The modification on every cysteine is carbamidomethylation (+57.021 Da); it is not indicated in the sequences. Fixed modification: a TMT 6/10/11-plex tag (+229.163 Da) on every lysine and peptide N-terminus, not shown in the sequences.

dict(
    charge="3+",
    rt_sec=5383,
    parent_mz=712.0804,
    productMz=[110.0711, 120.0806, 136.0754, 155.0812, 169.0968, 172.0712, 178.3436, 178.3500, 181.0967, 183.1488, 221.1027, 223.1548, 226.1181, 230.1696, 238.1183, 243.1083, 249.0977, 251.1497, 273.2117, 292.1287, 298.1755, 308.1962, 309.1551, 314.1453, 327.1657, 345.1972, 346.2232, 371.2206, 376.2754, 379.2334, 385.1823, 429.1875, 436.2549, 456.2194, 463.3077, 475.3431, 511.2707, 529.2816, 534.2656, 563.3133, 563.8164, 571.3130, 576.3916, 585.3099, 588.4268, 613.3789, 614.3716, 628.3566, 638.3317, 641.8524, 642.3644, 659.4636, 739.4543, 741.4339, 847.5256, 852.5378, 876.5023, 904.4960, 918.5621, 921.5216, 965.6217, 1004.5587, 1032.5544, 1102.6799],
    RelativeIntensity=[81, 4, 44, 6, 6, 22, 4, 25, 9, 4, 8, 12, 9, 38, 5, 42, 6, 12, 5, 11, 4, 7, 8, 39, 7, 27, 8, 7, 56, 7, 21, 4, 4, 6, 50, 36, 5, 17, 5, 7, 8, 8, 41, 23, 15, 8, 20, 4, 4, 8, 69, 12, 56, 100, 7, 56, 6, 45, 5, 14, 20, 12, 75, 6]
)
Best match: DPSLVYQHLLYLSK - almost certain, 99%
Formula: C95[13C]8H162N20[15N]2O26; Calculated mass: 2133.2240 Da; Error: -2.2 ppm; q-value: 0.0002; Protein match: Sperm-associated antigen 1 (SPAG1, Q07617); Location: 865-878; Protein's organism: Homo sapiens; Precursor neutral mass: 2133.219 Da; Order taken from the database: P2-S3
Labelled peaks: [(110.0711, "imm(H)"), (136.0754, "imm(Y)"), (223.1548, "y2-H2O++"), (230.1696, "whole tag"), (251.1497, "int. HL"), (292.1287, "int. YQ"), (298.1755, "int. PSL"), (345.1972, "b1"), (376.2754, "y1"), (429.1875, "int. YQH"), (463.3077, "y2"), (511.2707, "b3-H2O"), (529.2816, "b3"), (576.3916, "y3"), (585.3099, "b8++"), (614.3716, "a4"), (641.8524, "b9++"), (642.3644, "b4"), (739.4543, "y4"), (741.4339, "b5"), (852.5378, "y5"), (876.5023, "a6"), (904.4960, "b6"), (965.6217, "y6"), (1004.5587, "a7"), (1032.5544, "b7"), (1102.6799, "y7")]

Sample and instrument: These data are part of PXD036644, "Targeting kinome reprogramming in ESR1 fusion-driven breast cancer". Species listed for the study: Homo sapiens and Mus musculus. The sample: material: patient-derived xenograft tumor; clinical group: ER-positive breast cancer; fraction: 05. Peptides were produced with trypsin as the protease. Instrument used: LTQ Orbitrap. Fragmentation used: HCD.